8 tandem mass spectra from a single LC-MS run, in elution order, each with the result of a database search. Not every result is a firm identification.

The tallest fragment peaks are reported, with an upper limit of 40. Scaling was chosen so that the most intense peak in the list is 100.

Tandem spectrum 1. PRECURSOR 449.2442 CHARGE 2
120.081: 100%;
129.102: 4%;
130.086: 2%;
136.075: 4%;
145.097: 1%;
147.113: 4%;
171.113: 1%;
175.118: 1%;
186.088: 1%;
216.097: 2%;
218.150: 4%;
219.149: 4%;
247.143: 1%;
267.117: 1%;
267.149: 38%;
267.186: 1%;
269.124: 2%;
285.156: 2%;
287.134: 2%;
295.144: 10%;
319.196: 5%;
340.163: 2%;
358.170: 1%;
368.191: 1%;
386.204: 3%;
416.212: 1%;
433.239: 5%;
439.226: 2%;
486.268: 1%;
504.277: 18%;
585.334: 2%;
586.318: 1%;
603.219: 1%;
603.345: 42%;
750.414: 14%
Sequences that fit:
1. FFVANTAK, almost certain
Fragment assignments:
120.081: 100% immonium F;
129.102: 4% y1-H2O;
130.086: 2% y1-NH3;
136.075: 4% unknown;
145.097: 1% unknown;
147.113: 4% y1;
171.113: 1% internal-VA;
175.118: 1% unknown;
186.088: 1% internal-AN;
216.097: 2% internal-NT;
218.150: 4% y2;
219.149: 4% internal-FV-CO;
247.143: 1% internal-FV;
267.117: 1% unknown;
267.149: 38% a2;
267.186: 1% unknown;
269.124: 2% internal-ANT-H2O;
285.156: 2% internal-VAN;
287.134: 2% internal-ANT;
295.144: 10% b2;
319.196: 5% y3;
340.163: 2% unknown;
358.170: 1% internal-ANTA;
368.191: 1% unknown;
386.204: 3% internal-VANT;
416.212: 1% y4-NH3;
433.239: 5% y4;
439.226: 2% unknown;
486.268: 1% y5-H2O;
504.277: 18% y5;
585.334: 2% y6-H2O;
586.318: 1% y6-NH3;
603.219: 1% unknown;
603.345: 42% y6;
750.414: 14% y7

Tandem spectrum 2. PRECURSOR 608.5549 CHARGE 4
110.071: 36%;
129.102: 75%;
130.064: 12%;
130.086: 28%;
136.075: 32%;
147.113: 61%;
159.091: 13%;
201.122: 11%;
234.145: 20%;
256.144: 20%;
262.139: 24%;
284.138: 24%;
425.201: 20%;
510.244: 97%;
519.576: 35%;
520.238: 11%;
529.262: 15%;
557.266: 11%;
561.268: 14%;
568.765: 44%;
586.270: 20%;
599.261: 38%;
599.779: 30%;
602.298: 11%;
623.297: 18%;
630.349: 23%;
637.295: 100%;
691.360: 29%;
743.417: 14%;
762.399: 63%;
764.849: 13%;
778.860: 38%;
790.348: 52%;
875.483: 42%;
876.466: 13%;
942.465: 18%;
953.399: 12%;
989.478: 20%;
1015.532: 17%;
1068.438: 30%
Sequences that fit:
1. RYTC[Carbamidomethyl]EQAARHPWIAGDTALSK, highly likely
Fragment assignments:
110.071: 36% immonium H;
129.102: 75% y1-H2O;
130.064: 12% unknown;
130.086: 28% y1-NH3;
136.075: 32% immonium Y;
147.113: 61% y1;
159.091: 13% immonium W;
201.122: 11% y4-NH3++;
234.145: 20% y2;
256.144: 20% internal-PW-CO;
262.139: 24% unknown;
284.138: 24% internal-PW;
425.201: 20% b10+++;
510.244: 97% unknown;
519.576: 35% b12+++;
520.238: 11% unknown;
529.262: 15% unknown;
557.266: 11% b13+++;
561.268: 14% unknown;
568.765: 44% b9++;
586.270: 20% unknown;
599.261: 38% unknown;
599.779: 30% unknown;
602.298: 11% unknown;
623.297: 18% unknown;
630.349: 23% unknown;
637.295: 100% b10++;
691.360: 29% y7;
743.417: 14% unknown;
762.399: 63% y8;
764.849: 13% unknown;
778.860: 38% b12++;
790.348: 52% unknown;
875.483: 42% y9;
876.466: 13% unknown;
942.465: 18% unknown;
953.399: 12% unknown;
989.478: 20% unknown;
1015.532: 17% unknown;
1068.438: 30% unknown

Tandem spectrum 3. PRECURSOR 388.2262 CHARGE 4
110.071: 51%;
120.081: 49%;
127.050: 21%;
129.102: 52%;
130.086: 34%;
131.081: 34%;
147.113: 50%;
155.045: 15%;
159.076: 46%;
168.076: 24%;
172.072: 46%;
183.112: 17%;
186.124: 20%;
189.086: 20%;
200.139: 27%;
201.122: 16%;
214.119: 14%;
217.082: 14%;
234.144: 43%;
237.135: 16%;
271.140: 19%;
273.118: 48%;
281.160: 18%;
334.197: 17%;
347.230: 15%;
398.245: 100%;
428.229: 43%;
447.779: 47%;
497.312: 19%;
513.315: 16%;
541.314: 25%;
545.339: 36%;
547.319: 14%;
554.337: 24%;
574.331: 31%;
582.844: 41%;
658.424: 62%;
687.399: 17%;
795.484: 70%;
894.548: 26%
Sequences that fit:
1. TGNLGNVVHIERLK, almost certain
Fragment assignments:
110.071: 51% immonium H;
120.081: 49% unknown;
127.050: 21% unknown;
129.102: 52% y1-H2O;
130.086: 34% y1-NH3;
131.081: 34% a2;
147.113: 50% y1;
155.045: 15% unknown;
159.076: 46% b2;
168.076: 24% unknown;
172.072: 46% internal-GN;
183.112: 17% unknown;
186.124: 20% internal-NV-CO;
189.086: 20% unknown;
200.139: 27% y3-NH3++;
201.122: 16% unknown;
214.119: 14% internal-NV;
217.082: 14% unknown;
234.144: 43% unknown;
237.135: 16% internal-VH;
271.140: 19% internal-GNV;
273.118: 48% b3;
281.160: 18% unknown;
334.197: 17% unknown;
347.230: 15% unknown;
398.245: 100% y6++;
428.229: 43% unknown;
447.779: 47% y7++;
497.312: 19% y8++;
513.315: 16% unknown;
541.314: 25% unknown;
545.339: 36% y4;
547.319: 14% unknown;
554.337: 24% y9++;
574.331: 31% y10-NH3++;
582.844: 41% y10++;
658.424: 62% y5;
687.399: 17% y12-H2O++;
795.484: 70% y6;
894.548: 26% y7

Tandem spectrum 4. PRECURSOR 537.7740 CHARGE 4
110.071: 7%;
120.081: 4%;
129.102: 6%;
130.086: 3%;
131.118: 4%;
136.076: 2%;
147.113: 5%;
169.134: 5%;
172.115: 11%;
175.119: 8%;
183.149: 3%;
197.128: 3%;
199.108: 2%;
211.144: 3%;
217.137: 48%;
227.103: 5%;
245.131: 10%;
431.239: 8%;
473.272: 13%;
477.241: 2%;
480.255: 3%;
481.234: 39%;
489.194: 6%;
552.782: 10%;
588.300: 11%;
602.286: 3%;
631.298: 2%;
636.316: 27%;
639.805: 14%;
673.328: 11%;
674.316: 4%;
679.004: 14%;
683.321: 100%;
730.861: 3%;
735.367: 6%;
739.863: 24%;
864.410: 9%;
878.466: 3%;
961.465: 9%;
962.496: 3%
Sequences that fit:
1. LQAMREEQNRTPLMFQR, about even
Fragment assignments:
110.071: 7% unknown;
120.081: 4% immonium F;
129.102: 6% unknown;
130.086: 3% unknown;
131.118: 4% unknown;
136.076: 2% unknown;
147.113: 5% unknown;
169.134: 5% unknown;
172.115: 11% unknown;
175.119: 8% y1;
183.149: 3% unknown;
197.128: 3% unknown;
199.108: 2% unknown;
211.144: 3% unknown;
217.137: 48% unknown;
227.103: 5% unknown;
245.131: 10% unknown;
431.239: 8% unknown;
473.272: 13% unknown;
477.241: 2% unknown;
480.255: 3% unknown;
481.234: 39% unknown;
489.194: 6% unknown;
552.782: 10% unknown;
588.300: 11% unknown;
602.286: 3% unknown;
631.298: 2% unknown;
636.316: 27% y15+++;
639.805: 14% unknown;
673.328: 11% unknown;
674.316: 4% unknown;
679.004: 14% y16+++;
683.321: 100% unknown;
730.861: 3% unknown;
735.367: 6% unknown;
739.863: 24% unknown;
864.410: 9% unknown;
878.466: 3% unknown;
961.465: 9% unknown;
962.496: 3% unknown

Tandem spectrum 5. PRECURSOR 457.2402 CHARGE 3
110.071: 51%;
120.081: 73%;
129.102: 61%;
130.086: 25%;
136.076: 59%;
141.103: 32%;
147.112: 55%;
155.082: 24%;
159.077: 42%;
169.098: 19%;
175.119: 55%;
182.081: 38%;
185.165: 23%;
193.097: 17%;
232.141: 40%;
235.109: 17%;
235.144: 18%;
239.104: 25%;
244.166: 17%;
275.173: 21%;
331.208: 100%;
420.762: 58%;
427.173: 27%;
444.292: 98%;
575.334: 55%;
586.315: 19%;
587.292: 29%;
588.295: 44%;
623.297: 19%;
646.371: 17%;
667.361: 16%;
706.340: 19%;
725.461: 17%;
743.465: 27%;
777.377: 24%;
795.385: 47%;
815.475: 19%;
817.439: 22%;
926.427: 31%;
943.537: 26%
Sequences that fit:
1. ASMHPVTAMLVGR, almost certain
Fragment assignments:
110.071: 51% immonium H;
120.081: 73% unknown;
129.102: 61% unknown;
130.086: 25% unknown;
136.076: 59% unknown;
141.103: 32% unknown;
147.112: 55% unknown;
155.082: 24% unknown;
159.077: 42% b2;
169.098: 19% unknown;
175.119: 55% y1;
182.081: 38% unknown;
185.165: 23% unknown;
193.097: 17% unknown;
232.141: 40% y2;
235.109: 17% unknown;
235.144: 18% unknown;
239.104: 25% unknown;
244.166: 17% unknown;
275.173: 21% unknown;
331.208: 100% y3;
420.762: 58% unknown;
427.173: 27% b4;
444.292: 98% y4;
575.334: 55% y5;
586.315: 19% unknown;
587.292: 29% unknown;
588.295: 44% unknown;
623.297: 19% b6;
646.371: 17% y6;
667.361: 16% unknown;
706.340: 19% b7-H2O;
725.461: 17% unknown;
743.465: 27% unknown;
777.377: 24% b8-H2O;
795.385: 47% b8;
815.475: 19% unknown;
817.439: 22% unknown;
926.427: 31% b9;
943.537: 26% y9

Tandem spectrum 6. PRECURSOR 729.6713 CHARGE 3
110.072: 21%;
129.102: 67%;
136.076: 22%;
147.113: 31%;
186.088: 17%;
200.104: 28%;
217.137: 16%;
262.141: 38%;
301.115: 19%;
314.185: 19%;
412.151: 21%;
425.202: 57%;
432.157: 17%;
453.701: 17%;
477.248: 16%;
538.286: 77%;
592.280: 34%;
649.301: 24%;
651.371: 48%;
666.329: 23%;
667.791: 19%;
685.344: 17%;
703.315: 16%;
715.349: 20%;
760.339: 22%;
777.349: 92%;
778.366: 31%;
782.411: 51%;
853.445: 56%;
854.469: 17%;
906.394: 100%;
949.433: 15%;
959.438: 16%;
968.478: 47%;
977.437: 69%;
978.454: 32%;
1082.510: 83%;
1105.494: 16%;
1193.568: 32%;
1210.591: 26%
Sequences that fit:
1. KGQYDGQEAQNDAMILYDK, almost certain
Fragment assignments:
110.072: 21% unknown;
129.102: 67% y1-H2O;
136.076: 22% immonium Y;
147.113: 31% y1;
186.088: 17% internal-GQ;
200.104: 28% internal-AQ;
217.137: 16% unknown;
262.141: 38% y2;
301.115: 19% internal-DGQ;
314.185: 19% b3;
412.151: 21% unknown;
425.202: 57% y3;
432.157: 17% internal-NDAM;
453.701: 17% b8++;
477.248: 16% b4;
538.286: 77% y4;
592.280: 34% b5;
649.301: 24% b6;
651.371: 48% y5;
666.329: 23% unknown;
667.791: 19% b12++;
685.344: 17% unknown;
703.315: 16% b13++;
715.349: 20% unknown;
760.339: 22% b7-NH3;
777.349: 92% b7;
778.366: 31% unknown;
782.411: 51% y6;
853.445: 56% y7;
854.469: 17% unknown;
906.394: 100% b8;
949.433: 15% a9;
959.438: 16% b9-H2O;
968.478: 47% y8;
977.437: 69% b9;
978.454: 32% unknown;
1082.510: 83% y9;
1105.494: 16% b10;
1193.568: 32% y10-NH3;
1210.591: 26% y10

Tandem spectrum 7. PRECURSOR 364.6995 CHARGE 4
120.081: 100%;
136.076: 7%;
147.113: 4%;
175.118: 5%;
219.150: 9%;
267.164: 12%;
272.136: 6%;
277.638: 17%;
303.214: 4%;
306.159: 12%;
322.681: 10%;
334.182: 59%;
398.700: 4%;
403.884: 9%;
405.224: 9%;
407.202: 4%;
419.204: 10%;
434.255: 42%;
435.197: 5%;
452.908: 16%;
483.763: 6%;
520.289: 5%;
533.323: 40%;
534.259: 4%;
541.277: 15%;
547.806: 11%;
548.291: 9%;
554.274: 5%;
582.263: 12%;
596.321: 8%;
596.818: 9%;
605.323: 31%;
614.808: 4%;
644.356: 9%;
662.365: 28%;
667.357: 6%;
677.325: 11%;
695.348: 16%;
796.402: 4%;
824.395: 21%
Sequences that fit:
1. VFDRYLEVMRK, almost certain
Fragment assignments:
120.081: 100% immonium F;
136.076: 7% immonium Y;
147.113: 4% y1;
175.118: 5% unknown;
219.150: 9% a2;
267.164: 12% y4++;
272.136: 6% internal-DR;
277.638: 17% unknown;
303.214: 4% y2;
306.159: 12% unknown;
322.681: 10% y5-H2O++;
334.182: 59% unknown;
398.700: 4% unknown;
403.884: 9% y9+++;
405.224: 9% unknown;
407.202: 4% unknown;
419.204: 10% internal-FDR;
434.255: 42% y3;
435.197: 5% internal-DRY;
452.908: 16% y10+++;
483.763: 6% unknown;
520.289: 5% unknown;
533.323: 40% y4;
534.259: 4% unknown;
541.277: 15% unknown;
547.806: 11% y8++;
548.291: 9% unknown;
554.274: 5% unknown;
582.263: 12% internal-FDRY;
596.321: 8% y9-H2O++;
596.818: 9% y9-H2O++ iso1;
605.323: 31% y9++;
614.808: 4% unknown;
644.356: 9% y5-H2O;
662.365: 28% y5;
667.357: 6% unknown;
677.325: 11% unknown;
695.348: 16% unknown;
796.402: 4% unknown;
824.395: 21% unknown

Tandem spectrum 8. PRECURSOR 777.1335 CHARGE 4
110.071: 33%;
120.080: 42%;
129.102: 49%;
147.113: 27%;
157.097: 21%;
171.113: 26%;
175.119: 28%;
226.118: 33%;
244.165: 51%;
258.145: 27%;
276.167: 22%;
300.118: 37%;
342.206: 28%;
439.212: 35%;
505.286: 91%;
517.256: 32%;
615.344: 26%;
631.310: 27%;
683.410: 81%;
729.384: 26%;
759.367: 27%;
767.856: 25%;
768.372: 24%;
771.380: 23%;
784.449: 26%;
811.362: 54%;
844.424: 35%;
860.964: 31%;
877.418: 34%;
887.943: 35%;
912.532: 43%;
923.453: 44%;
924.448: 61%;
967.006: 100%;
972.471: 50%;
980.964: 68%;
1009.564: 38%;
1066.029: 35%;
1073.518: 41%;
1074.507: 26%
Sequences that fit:
1. VASLAC[Carbamidomethyl]EGEQQPDTRPEDLPGATPQTLPK, highly likely
Fragment assignments:
110.071: 33% unknown;
120.080: 42% unknown;
129.102: 49% y1-H2O;
147.113: 27% y1;
157.097: 21% unknown;
171.113: 26% b2;
175.119: 28% unknown;
226.118: 33% internal-PGA;
244.165: 51% y2;
258.145: 27% b3;
276.167: 22% unknown;
300.118: 37% unknown;
342.206: 28% y6++;
439.212: 35% unknown;
505.286: 91% y10++;
517.256: 32% unknown;
615.344: 26% unknown;
631.310: 27% unknown;
683.410: 81% y6;
729.384: 26% unknown;
759.367: 27% unknown;
767.856: 25% unknown;
768.372: 24% unknown;
771.380: 23% unknown;
784.449: 26% y7;
811.362: 54% unknown;
844.424: 35% unknown;
860.964: 31% y16++;
877.418: 34% unknown;
887.943: 35% unknown;
912.532: 43% unknown;
923.453: 44% unknown;
924.448: 61% unknown;
967.006: 100% y18++;
972.471: 50% unknown;
980.964: 68% unknown;
1009.564: 38% y10;
1066.029: 35% unknown;
1073.518: 41% unknown;
1074.507: 26% unknown

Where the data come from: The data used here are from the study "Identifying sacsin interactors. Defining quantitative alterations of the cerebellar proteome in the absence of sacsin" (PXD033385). The study's record names Homo sapiens and Mus musculus. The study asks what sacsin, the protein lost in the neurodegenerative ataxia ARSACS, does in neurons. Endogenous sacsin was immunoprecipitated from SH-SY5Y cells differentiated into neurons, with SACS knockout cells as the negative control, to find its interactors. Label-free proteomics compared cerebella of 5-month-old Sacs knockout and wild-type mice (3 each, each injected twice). Experimental condition: strain: C57BL/6; material: cerebellum; genotype: wild type; extract: whole tissue lysate (8 M urea); method: Orbitrap Exploris 480. The digestion used trypsin. These are HCD spectra.